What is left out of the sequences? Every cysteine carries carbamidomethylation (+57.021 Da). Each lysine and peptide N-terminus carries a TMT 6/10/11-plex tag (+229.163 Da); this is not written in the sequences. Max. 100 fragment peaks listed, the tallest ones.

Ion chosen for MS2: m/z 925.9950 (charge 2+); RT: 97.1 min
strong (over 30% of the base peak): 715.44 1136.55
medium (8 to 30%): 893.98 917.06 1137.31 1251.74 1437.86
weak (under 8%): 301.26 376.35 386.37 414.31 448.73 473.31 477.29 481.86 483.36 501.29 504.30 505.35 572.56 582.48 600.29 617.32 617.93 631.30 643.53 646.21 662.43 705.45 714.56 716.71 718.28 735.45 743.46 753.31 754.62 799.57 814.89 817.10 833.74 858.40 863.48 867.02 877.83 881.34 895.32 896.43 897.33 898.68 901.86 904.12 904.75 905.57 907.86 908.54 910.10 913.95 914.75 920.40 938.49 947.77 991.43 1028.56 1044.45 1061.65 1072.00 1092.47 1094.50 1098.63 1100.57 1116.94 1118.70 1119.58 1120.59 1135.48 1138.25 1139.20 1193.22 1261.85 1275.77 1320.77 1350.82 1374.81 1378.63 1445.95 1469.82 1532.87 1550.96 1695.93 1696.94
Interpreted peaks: 1136.55 (y11), 1251.74 (y12), 1350.82 (y13), 1437.86 (y14), 1550.96 (y15), 414.31 (b2), 501.29 (b3), 600.29 (b4), 715.44 (b5), 1098.63 (b9), 1261.85 (b10), 1374.81 (b11), 1445.95 (b12), 1118.70 (y11-H2O), 582.48 (b4-H2O), 473.31 (a3), 917.06 (p-H2O++)
What it could be:
  ALSVDPTGQYIASGSR - 0.99
Mods: only the fixed ones; Intensity explained: 61%; Backbone bonds with an ion: 9 of 15; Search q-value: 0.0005; Protein's organism: Paratrimastix pyriformis

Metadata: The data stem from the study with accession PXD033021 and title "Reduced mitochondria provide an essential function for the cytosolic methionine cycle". Sample organism: Paratrimastix pyriformis. Conditions of this sample: material: cells; tmt channels: differential centrifugation subcellular fractions (LOPIT). Cleavage enzyme: trypsin. Data were collected with CID fragmentation on Orbitrap Fusion. Low-resolution MS/MS; allow 0.5 m/z on fragment masses.